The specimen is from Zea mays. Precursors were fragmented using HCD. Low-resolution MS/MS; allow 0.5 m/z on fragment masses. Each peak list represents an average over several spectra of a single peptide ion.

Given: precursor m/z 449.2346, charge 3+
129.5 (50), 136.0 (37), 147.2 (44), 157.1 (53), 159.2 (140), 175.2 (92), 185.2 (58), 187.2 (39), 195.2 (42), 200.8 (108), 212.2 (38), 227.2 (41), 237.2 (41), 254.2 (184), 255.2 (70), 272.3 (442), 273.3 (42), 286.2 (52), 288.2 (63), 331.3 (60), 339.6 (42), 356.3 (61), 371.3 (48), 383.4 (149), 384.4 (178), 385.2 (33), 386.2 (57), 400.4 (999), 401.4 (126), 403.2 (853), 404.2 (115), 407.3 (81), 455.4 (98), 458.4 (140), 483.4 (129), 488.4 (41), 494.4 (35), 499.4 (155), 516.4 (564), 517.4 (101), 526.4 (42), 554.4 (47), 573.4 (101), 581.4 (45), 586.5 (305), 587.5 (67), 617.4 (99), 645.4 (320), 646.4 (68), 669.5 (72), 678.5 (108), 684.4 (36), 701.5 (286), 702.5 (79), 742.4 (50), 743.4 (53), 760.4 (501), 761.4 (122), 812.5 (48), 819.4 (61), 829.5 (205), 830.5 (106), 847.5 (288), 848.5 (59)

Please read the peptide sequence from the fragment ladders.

The precursor sits at m/z 449.2346 with charge 3+, so the neutral mass is 1344.682 Da.

Here is the y series, read from the C-terminus and starting from water plus a proton (19.018):
y1 147.2: +128.2 = K/Q
y3 400.4: +253.2 = maybe P + R; order not shown
y4 499.4: +99.0 = V
y5 586.5: +87.1 = S
y6 701.5: +115.0 = D
End of the y ladder to MH+: 644.2 = a gap, not read here

b series from the N-terminal end, starting value H+ (1.007):
b2 288.2: +287.2 = maybe M + R, or T + W; order not shown
b3 403.2: +115.0 = D
b4 516.4: +113.2 = L/I
b5 645.4: +129.0 = E
b6 760.4: +115.0 = D
b7 847.5: +87.1 = S

The steps fix {287.2}DLEDSV{253.2}(K/Q), where a mass stands for residues that they leave open. Any L could be I.

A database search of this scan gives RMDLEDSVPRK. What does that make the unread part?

287.2 Da is RM, whose residues add up to 287.142.
253.2 Da is PR, whose residues add up to 253.154.
Calculated mass 1344.682 Da; observed 1344.682 Da.

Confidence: 99%
Fragment ions: 400.4 = y3, 403.2 = b3, 516.4 = b4, 760.4 = b6, 645.4 = b5, 586.5 = y5, 847.5 = b7, 701.5 = y6, 829.5 = b7-H2O, 499.4 = y4, 383.4 = y3-NH3, 401.4 = y3 isotope, 761.4 = b6 isotope, 404.2 = b3 isotope, 200.8 = y3^2, 517.4 = b4 isotope, 702.5 = y6 isotope, 646.4 = b5 isotope, 587.5 = y5 isotope, 288.2 = b2, 848.5 = b7 isotope, 386.2 = b3-NH3, 743.4 = b6-NH3, 286.2 = y2-NH3, 742.4 = b6-H2O, 147.2 = y1, 488.4 = a4, 684.4 = y6-NH3